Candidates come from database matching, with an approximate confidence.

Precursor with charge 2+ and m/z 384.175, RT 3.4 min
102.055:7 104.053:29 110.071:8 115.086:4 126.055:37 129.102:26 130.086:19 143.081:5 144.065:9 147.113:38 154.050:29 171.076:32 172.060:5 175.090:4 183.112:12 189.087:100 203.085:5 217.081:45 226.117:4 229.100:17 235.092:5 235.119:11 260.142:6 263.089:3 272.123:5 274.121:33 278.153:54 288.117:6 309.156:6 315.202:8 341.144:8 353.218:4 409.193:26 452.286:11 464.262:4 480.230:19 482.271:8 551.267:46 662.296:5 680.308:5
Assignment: SEAAMMK
Confidence: very high
Formula: C30H54N8O11S2
Theoretical neutral mass: 766.3353 Da
Matched intensity: 71%
Bonds covered: 6 of 6
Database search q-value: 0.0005
Precursor neutral mass: 766.335 Da
Order not fixed by the main ion series: none
Fragment assignments: imm E (102.055); imm M (104.053); internal AA-CO (115.086); y1-H2O (129.102); y1-NH3 (130.086); internal AA (143.081); y1 (147.113); internal AM-CO (175.090); a2 (189.087); internal AM (203.085); b2 (217.081); internal MM-CO (235.092); y2-H2O (260.142); internal MM (263.089); internal EAA (272.123); internal AAM (274.121); y2 (278.153); b3 (288.117); b4-H2O (341.144); y3 (409.193); y4 (480.230); y5 (551.267); y6-H2O (662.296); y6 (680.308)

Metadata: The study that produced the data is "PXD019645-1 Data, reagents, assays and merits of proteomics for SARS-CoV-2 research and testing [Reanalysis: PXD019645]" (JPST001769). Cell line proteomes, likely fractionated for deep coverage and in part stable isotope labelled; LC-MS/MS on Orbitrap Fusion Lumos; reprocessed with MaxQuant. enzyme=trypsin. Instrument | Orbitrap Fusion Lumos.